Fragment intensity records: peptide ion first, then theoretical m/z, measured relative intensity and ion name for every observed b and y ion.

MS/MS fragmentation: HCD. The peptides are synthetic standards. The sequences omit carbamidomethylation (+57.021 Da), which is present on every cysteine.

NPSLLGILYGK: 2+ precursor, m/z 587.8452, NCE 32
147.113;9% <y1>
204.134;40% <y2>
212.103;40% <b2>
297.186;1% <y5++>
299.135;9% <b3>
367.198;67% <y3>
382.239;4% <y7++>
412.219;6% <b4>
438.781;1% <y8++>
480.282;56% <y4>
525.303;4% <b5>
530.824;32% <y10++>
582.325;4% <b6>
593.366;11% <y5>
650.387;100% <y6>
695.409;3% <b7>
763.471;68% <y7>
808.493;1% <b8>
876.555;33% <y8>
963.587;29% <y9>
1060.640;3% <y10>

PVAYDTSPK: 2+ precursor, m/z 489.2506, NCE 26
147.113;7% <y1>
197.128;47% <b2>
244.166;13% <y2>
268.166;13% <b3>
331.198;3% <y3>
391.190;3% <y7++>
431.229;3% <b4>
432.245;16% <y4>
546.256;11% <b5>
547.272;10% <y5>
710.336;20% <y6>
781.373;100% <y7>
880.441;23% <y8>

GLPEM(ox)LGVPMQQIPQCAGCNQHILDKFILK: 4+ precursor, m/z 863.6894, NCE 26
147.113;2% <y1>
171.113;1% <b2>
187.144;1% <y3++>
260.197;1% <y2>
268.166;1% <b3>
373.281;1% <y3>
397.208;1% <b4>
520.349;2% <y4>
544.244;4% <b5>
648.444;4% <y5>
657.328;9% <b6>
681.349;40% <y17+++>
714.349;3% <b7>
719.043;3% <y18+++>
793.430;4% <y13++>
804.416;4% <y20+++>
813.417;28% <b8>
828.948;3% <y14++>
880.447;14% <y22+++>
908.964;5% <y15++>
910.470;3% <b9>
972.993;1% <y16++>
1021.519;100% <y17++>
1041.511;3% <b10>
1078.061;5% <y18++>
1142.090;3% <y19++>
1169.569;3% <b11>
1297.628;8% <b12>
1410.712;3% <b13>